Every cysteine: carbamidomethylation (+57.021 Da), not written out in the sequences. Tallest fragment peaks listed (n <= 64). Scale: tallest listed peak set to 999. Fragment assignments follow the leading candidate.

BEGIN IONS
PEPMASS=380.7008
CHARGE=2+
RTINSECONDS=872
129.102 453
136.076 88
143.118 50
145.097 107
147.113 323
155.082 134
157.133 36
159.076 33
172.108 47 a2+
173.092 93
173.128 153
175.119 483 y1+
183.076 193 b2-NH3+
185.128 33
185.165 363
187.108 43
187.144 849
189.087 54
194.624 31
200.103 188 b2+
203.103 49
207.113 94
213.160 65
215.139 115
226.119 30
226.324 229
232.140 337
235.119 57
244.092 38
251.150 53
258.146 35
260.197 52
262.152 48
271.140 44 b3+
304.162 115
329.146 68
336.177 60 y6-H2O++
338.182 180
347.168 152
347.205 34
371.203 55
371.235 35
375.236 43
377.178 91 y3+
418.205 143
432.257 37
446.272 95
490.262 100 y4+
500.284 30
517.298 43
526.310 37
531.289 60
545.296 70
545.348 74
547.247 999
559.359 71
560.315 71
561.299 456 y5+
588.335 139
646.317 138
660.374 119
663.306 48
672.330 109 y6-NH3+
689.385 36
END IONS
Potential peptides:
1. AQALSDR (confidence 0.85)
Mods: none
Chemical formula: C30H53N11O12
Calculated monoisotopic mass: 759.3875 Da
Mass error: -0.6 ppm
Cleavages seen: 4 of 6
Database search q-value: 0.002
Precursor neutral mass: 759.387 Da

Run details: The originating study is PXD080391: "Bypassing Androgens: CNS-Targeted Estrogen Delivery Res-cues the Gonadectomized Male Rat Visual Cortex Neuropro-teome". Taxon: Rattus norvegicus. Conditions of this sample: strain: Brown Norway; material: visual cortex. The digestion used trypsin. Data were collected on Orbitrap Exploris 480.